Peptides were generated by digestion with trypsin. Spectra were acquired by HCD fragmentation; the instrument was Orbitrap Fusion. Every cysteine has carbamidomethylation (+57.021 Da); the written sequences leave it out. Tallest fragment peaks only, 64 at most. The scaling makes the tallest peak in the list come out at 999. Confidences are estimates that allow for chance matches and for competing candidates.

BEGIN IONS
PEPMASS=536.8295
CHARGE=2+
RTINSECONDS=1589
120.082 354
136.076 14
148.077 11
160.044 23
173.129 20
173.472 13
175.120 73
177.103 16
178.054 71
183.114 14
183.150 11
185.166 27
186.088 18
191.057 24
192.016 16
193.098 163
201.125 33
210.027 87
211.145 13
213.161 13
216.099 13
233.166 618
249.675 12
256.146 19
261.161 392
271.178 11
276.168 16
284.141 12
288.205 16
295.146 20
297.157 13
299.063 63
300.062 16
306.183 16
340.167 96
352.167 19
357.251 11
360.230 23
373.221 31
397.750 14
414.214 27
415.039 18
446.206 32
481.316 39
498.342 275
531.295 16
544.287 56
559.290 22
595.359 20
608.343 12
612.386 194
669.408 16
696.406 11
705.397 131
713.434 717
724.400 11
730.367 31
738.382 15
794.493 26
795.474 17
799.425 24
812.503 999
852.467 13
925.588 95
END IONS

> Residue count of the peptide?
A total of 9 residues.

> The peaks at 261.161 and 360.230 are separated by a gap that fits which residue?
The residue mass of valine (V) is 99.068, which matches the gap of 99.069.

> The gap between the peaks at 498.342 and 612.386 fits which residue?
The difference is 114.044, which corresponds to asparagine (N), residue mass 114.043.

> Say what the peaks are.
{"imm. F": 120.082, "internal-VT-CO": 173.129, "y1+": 175.120, "internal-VT-H2O": 183.114, "internal-PI-CO": 183.150, "internal-LV-CO": 185.166, "internal-VT": 201.125, "internal-PI": 211.145, "internal-LV": 213.161, "internal-TN": 216.099, "a2+": 233.166, "y4++": 249.675, "b2+": 261.161, "y2-NH3+": 271.178, "y2+": 288.205, "b3+": 360.230, "y7-H2O++": 397.750, "y4-NH3+": 481.316, "y4+": 498.342, "y5-NH3+": 595.359, "y5+": 612.386, "y6-NH3+": 696.406, "y6+": 713.434, "y7-H2O+": 794.493, "y7-NH3+": 795.474, "y7+": 812.503, "y8+": 925.588}

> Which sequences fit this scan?
  FLVTNPIIR - 0.99

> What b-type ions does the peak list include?
b2 and b3.